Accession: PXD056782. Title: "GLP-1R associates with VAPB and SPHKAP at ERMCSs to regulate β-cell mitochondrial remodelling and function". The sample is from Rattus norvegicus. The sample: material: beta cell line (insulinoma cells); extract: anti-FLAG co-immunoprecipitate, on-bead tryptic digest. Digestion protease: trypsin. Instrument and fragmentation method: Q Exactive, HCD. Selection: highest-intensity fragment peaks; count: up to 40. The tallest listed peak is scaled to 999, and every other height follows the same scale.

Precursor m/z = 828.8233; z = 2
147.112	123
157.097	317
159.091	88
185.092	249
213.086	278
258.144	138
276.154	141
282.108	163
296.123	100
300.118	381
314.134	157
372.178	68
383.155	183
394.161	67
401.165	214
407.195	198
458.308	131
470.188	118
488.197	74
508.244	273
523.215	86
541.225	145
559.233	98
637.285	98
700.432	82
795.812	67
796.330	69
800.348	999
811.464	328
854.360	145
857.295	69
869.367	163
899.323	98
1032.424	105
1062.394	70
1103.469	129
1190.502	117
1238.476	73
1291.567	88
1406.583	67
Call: SPDTSAYC[Dioxidation]YETMEK 85%
PTMs: dioxidation on C8
Formula: C68H101N15O29S2
Precursor error: -0.6 ppm
Intensity explained: 71%
Bonds covered: 11 of 13
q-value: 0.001
Precursor neutral mass: 1655.632 Da
Order not fixed by the main ion series: S1-P2, Y7-C8
Annotation:
- y1, 147.112
- y2, 276.154
- y3, 407.195
- y4, 508.244
- y5, 637.285
- y6, 800.348
- b2, 185.092
- b3, 300.118
- b4, 401.165
- b5, 488.197
- b6, 559.233
- b8, 857.295
- y2-H2O, 258.144
- y10-H2O, 1238.476
- b3-H2O, 282.108
- b4-H2O, 383.155
- b5-H2O, 470.188
- b6-H2O, 541.225
- a2, 157.097
- PD internal, 213.086
- PDT-H2O internal, 296.123
- PDT internal, 314.134
- YET internal, 394.161